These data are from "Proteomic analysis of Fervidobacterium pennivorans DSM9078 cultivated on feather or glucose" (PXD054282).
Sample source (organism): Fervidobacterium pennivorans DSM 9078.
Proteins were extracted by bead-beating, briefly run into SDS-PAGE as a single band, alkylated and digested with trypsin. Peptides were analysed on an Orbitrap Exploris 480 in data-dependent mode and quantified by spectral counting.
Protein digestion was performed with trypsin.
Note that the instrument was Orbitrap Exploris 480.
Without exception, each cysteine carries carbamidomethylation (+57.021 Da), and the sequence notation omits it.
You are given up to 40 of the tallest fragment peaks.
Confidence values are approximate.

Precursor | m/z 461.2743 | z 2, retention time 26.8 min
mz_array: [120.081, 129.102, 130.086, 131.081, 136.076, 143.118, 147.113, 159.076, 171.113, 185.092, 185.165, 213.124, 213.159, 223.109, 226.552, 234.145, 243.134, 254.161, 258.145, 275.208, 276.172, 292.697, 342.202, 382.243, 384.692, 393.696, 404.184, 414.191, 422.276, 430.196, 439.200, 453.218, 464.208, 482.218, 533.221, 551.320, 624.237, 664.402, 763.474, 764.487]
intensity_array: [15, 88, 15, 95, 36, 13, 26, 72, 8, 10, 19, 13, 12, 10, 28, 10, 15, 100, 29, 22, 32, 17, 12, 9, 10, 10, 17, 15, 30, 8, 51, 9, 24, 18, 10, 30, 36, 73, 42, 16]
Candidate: SAVLEFKK
Posterior probability: 99%
Mods: none; Chemical formula: C43H72N10O12; Matched intensity: 59%; Bonds covered: 6 of 7; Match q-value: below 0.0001; Protein's organism: Fervidobacterium pennivorans; Measured neutral mass: 920.534 Da; Specificity: one end was not made by the enzyme
Labelled peaks:
a2: 131.081
y1-H2O: 129.102
y5: 664.402
b2: 159.076
y6: 763.474
internal FK: 276.172
y3: 422.276
y4: 551.320
b3: 258.145
y1: 147.113
y2: 275.208
internal VL-CO: 185.165
internal LE: 243.134
y1-NH3: 130.086
imm F: 120.081
internal AV-CO: 143.118
internal VLE: 342.202
internal VL: 213.159
y6 2+: 382.243
internal AV: 171.113